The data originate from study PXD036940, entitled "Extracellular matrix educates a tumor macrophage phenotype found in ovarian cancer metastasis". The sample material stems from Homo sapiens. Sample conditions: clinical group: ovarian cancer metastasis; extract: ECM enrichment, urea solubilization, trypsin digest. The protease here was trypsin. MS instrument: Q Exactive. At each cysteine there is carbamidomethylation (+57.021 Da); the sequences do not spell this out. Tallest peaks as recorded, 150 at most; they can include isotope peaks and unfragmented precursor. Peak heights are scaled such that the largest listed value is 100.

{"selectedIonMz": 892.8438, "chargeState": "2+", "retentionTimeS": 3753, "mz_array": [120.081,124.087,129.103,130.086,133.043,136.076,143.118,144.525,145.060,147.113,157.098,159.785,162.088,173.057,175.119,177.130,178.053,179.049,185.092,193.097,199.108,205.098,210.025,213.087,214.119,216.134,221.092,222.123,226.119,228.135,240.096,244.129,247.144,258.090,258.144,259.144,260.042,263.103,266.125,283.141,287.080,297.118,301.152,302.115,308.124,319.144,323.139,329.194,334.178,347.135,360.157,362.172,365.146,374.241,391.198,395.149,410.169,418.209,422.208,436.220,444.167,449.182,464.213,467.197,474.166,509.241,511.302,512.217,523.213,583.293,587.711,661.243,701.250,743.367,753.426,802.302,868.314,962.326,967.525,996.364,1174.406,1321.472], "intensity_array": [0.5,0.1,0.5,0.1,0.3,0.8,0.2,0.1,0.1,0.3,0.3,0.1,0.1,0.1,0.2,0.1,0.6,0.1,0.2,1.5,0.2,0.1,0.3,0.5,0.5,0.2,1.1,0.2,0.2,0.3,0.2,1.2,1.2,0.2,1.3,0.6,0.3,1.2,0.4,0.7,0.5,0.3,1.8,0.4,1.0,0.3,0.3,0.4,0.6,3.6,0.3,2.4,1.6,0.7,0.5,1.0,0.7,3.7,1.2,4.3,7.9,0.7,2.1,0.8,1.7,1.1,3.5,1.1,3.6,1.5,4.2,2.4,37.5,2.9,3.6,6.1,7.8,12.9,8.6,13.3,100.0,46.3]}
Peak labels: 179.049 (y1), 444.167 (y3), 701.250 (y5), 802.302 (y6), 962.326 (y7), 1174.406 (y9), 587.711 (y9^2+), 1321.472 (y10), 661.243 (y10^2+), 221.092 (b2), 308.124 (b3), 365.146 (b4), 464.213 (b5), 347.135 (b4-H2O), 193.097 (a2), 436.220 (a5), 129.103 (internal GV-CO), 145.060 (internal SG), 157.098 (internal GV), 185.092 (internal PD-CO), 199.108 (internal TP), 213.087 (internal PD), 226.119 (internal SGV-H2O), 244.129 (internal SGV), 247.144 (internal VF), 258.090 (internal PC), 266.125 (internal HQ), 360.157 (internal FPD), 391.198 (internal SGVF), 395.149 (internal PCH), 474.166 (internal PDCT), 120.081 (F immonium), 133.043 (C(cam) immonium), 136.076 (Y immonium)
Suggested sequence: GYSGVFPDCTPCHQC
Conf.: 0.99
Formula: C74H105N21O25S3 | Monoisotopic mass: 1783.6753 Da | Mass error: -1.2 ppm | Share of listed intensity explained: 78% | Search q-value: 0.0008 | Source protein: Laminin subunit beta-1 (LAMB1, P07942) | Protein's organism: Homo sapiens | Observed mass: 1783.673 Da